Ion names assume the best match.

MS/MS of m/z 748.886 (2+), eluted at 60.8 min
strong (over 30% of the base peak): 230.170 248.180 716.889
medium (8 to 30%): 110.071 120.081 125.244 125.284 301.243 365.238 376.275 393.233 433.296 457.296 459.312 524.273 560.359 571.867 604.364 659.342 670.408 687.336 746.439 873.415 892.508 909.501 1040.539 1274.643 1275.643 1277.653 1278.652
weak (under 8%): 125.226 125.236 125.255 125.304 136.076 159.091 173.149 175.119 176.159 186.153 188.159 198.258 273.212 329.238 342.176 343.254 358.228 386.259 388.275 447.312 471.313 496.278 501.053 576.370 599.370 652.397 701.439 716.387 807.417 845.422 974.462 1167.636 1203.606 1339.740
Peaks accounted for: y1 +K(+229.16) (376.28), b1 +(+229.16)-Y (393.23), b2 +M (524.27), b3 +Y (687.34), b4 +W (873.42), b5 +T (974.46), y2-64 (459.31), y3-64 (560.36), y4-64 (746.44), y5-64 (909.50), y6-64 (1040.54), a1 (365.24), a2 (496.28), a3 (659.34), a4 (845.42), parent-64^2 (716.89), immonium Y (136.08), immonium W (159.09), whole tag (230.17)
Best match: (+229.16)-YMYWTM(+15.99)K(+229.16)
Probability correct: 99%
Modifications: a TMT 6/10/11-plex tag on the N-terminus, oxidation on M6 and a TMT 6/10/11-plex tag on K7; Calculated monoisotopic mass: 1495.7609 Da; Bond coverage: 6 of 6; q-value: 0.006; Protein match: Fumarylacetoacetase (FAH, A0A8C5C3F8); Protein positions: 349-355; Protein's organism: Gadus morhua; Measured neutral mass: 1495.757 Da

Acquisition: Source species: Gadus morhua. Liver lysed in urea, trypsin digested, TMT 10-plex labelled, high-pH reversed-phase fractionated into 8 fractions, 2-hour nano-LC gradient, Q Exactive HF. Conditions of this sample: material: liver. The digestion used trypsin. Fragmentation type: HCD.